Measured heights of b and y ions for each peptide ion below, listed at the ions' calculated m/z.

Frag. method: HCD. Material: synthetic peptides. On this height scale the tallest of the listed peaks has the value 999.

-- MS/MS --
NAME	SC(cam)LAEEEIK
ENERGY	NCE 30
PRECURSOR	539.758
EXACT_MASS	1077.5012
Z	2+
|peak_mz|Rel. Int.|annotation|
|---:|---:|---:|
|147.113|310|y1|
|248.070|919|b2|
|260.197|230|y2|
|361.154|160|b3|
|389.239|120|y3|
|496.242|40|y8++|
|518.282|130|y4|
|647.325|270|y5|
|718.362|999|y6|
|831.446|909|y7|

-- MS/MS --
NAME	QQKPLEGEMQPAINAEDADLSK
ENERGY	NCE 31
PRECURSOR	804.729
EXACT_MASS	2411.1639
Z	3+
|peak_mz|Rel. Int.|annotation|
|---:|---:|---:|
|147.113|186|y1|
|234.145|220|y2|
|257.124|119|b2|
|347.229|220|y3|
|455.735|102|b8++|
|462.256|135|y4|
|482.272|34|b4|
|521.255|135|b9++|
|533.293|254|y5|
|538.267|34|y10++|
|585.285|51|b10++|
|595.356|34|b5|
|622.312|457|y12++|
|648.320|254|y6|
|669.330|34|b12++|
|777.362|271|y7|
|781.420|34|b7|
|848.400|390|y8|
|910.463|152|b8|
|940.446|34|b17++|
|962.443|796|y9|
|1014.483|34|y19++|
|1041.503|203|b9|
|1075.527|406|y10|
|1146.564|186|y11|
|1169.562|169|b10|
|1243.616|999|y12|
|1337.652|34|b12|

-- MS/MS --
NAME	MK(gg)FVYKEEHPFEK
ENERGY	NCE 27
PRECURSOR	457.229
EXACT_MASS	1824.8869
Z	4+
|peak_mz|Rel. Int.|annotation|
|---:|---:|---:|
|147.113|180|y1|
|260.642|999|y4++|
|276.155|100|y2|
|329.171|30|y5++|
|393.693|30|y6++|
|402.865|70|y9+++|
|423.224|160|y3|
|436.213|50|b9+++|
|458.214|90|y7++|
|484.910|220|y11+++|
|520.277|529|y4|
|522.261|300|y8++|
|560.601|50|b12+++|
|565.623|170|y12+++|
|585.287|40|b8++|
|603.793|390|y9++|
|620.322|200|b4|
|653.327|210|y10++|
|653.816|290|b9++|
|657.336|70|y5|
|726.862|490|y11++|
|783.386|60|b5|
|786.378|90|y6|
|915.421|150|y7|
|1043.516|40|y8|
|1169.566|30|b8|
|1206.579|30|y9|

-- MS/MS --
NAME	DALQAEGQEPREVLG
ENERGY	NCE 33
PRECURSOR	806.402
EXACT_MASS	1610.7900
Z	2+
|peak_mz|Rel. Int.|annotation|
|---:|---:|---:|
|187.071|509|b2|
|189.123|110|y2|
|300.155|500|b3|
|400.219|20|y7++|
|428.214|180|b4|
|499.251|200|b5|
|573.336|40|y5|
|628.294|60|b6|
|662.810|20|b12++|
|670.388|999|y6|
|685.315|20|b7|
|799.431|200|y7|
|813.374|10|b8|
|927.489|100|y8|
|942.416|20|b9|
|984.511|679|y9|
|1113.553|460|y10|
|1184.591|659|y11|
|1312.649|130|y12|
|1324.613|20|b12|
|1423.681|20|b13|

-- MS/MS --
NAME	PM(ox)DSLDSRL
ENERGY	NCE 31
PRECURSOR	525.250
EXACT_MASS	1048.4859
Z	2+
|peak_mz|Rel. Int.|annotation|
|---:|---:|---:|
|132.102|50|y1|
|245.095|390|b2|
|288.203|20|y2|
|360.122|130|b3|
|375.235|919|y3|
|447.154|70|b4|
|459.703|40|b8++|
|476.724|50|y8++|
|490.262|230|y4|
|560.238|10|b5|
|603.346|140|y5|
|675.265|190|b6|
|690.378|460|y6|
|805.405|999|y7|
|952.440|410|y8|

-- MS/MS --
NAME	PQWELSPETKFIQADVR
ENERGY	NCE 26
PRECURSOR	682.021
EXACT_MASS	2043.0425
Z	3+
|peak_mz|Rel. Int.|annotation|
|---:|---:|---:|
|175.119|50|y1|
|226.119|799|b2|
|274.187|919|y2|
|389.214|30|y3|
|412.198|130|b3|
|424.735|10|y7++|
|460.251|70|y4|
|488.782|50|y8++|
|539.306|140|y9++|
|541.241|150|b4|
|588.310|230|y5|
|603.828|10|y10++|
|652.354|320|y11++|
|654.325|120|b5|
|672.335|90|b11++|
|695.870|310|y12++|
|701.394|220|y6|
|728.877|30|b12++|
|741.357|140|b6|
|752.412|230|y13++|
|792.906|20|b13++|
|816.933|240|y14++|
|848.462|340|y7|
|885.938|200|b15++|
|909.973|999|y15++|
|967.452|70|b8|
|974.002|100|y16++|
|976.557|50|y8|
|1068.500|40|b9|
|1077.605|40|y9|
|1196.595|20|b10|
|1206.648|10|y10|
|1303.700|70|y11|
|1390.733|20|y12|
|1503.817|10|y13|

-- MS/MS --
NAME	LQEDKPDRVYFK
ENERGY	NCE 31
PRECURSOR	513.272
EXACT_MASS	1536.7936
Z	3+
|peak_mz|Rel. Int.|annotation|
|---:|---:|---:|
|147.113|170|y1|
|242.150|320|b2|
|294.181|140|y2|
|356.711|60|y5++|
|371.193|30|b3|
|457.245|30|y3|
|462.751|180|y7++|
|486.219|20|b4|
|491.751|10|b8++|
|526.798|480|y8++|
|556.313|20|y4|
|584.311|250|y9++|
|622.817|40|b10++|
|648.833|999|y10++|
|696.351|70|b11++|
|712.414|70|y5|
|712.862|509|y11++|
|826.394|10|b7|
|827.441|20|y6|
|924.494|400|y7|
|1052.589|30|y8|
|1167.616|10|y9|
|1244.627|20|b10|

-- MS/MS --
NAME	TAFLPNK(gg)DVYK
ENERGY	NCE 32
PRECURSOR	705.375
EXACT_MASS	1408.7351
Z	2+
|peak_mz|Rel. Int.|annotation|
|---:|---:|---:|
|147.113|70|y1|
|173.092|230|b2|
|310.176|50|y2|
|320.160|470|b3|
|409.245|30|y3|
|489.256|270|y7++|
|524.271|40|y4|
|545.798|70|y8++|
|766.409|40|y5|
|880.452|70|y6|
|977.505|999|y7|
|1090.589|130|y8|
|1237.658|50|y9|

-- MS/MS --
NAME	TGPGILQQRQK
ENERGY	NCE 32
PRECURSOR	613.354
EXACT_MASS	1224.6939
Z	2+
|peak_mz|Rel. Int.|annotation|
|---:|---:|---:|
|147.113|20|y1|
|159.076|30|b2|
|256.129|20|b3|
|275.171|20|y2|
|313.151|110|b4|
|400.741|20|y6++|
|426.235|100|b5|
|431.272|60|y3|
|457.283|30|y7++|
|485.793|50|y8++|
|534.320|999|y9++|
|539.319|30|b6|
|540.301|20|b10++|
|559.331|130|y4|
|562.830|310|y10++|
|687.390|260|y5|
|800.474|509|y6|
|913.558|80|y7|
|951.537|20|b9|
|970.579|130|y8|
|1067.632|60|y9|
|1079.596|20|b10|